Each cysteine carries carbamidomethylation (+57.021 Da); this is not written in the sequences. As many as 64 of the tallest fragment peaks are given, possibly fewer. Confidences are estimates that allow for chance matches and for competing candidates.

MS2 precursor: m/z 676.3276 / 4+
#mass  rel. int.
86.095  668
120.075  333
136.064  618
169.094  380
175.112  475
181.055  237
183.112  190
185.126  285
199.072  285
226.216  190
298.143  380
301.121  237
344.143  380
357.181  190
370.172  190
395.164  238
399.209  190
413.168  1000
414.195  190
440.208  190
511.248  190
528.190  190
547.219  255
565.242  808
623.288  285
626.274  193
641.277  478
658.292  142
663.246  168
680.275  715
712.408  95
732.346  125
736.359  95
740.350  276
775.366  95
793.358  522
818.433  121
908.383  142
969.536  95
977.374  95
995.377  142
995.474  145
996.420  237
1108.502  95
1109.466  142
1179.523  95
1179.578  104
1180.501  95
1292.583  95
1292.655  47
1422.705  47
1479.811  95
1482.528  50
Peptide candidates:
#1 VNPAEDIDVINTELALSDLDTCER: highly likely
PTMs: only the fixed ones
Formula: C112H184N30O45S
Precursor mass error: +2.2 ppm
Cleavages seen: 11 of 23
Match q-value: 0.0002
Neutral mass: 2701.281 Da
Stretches of unproven order: V1-E5, I7-E13, T21-E23
Interpreted peaks:
ion	m/z
Imm-L/I	86.10
y1	175.11
int PAE	298.14
int DID	344.14
int PAED	413.17
b5	511.25
y4-H2O	547.22
y4	565.24
b6	626.27
int PAEDID	641.28
y5-NH3	663.25
y5	680.28
y6-H2O	775.37
y6	793.36
y7	908.38
y8-H2O	977.37
y8	995.38
y9	1108.50
y10	1179.52
y11	1292.58

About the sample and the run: enzyme=trypsin.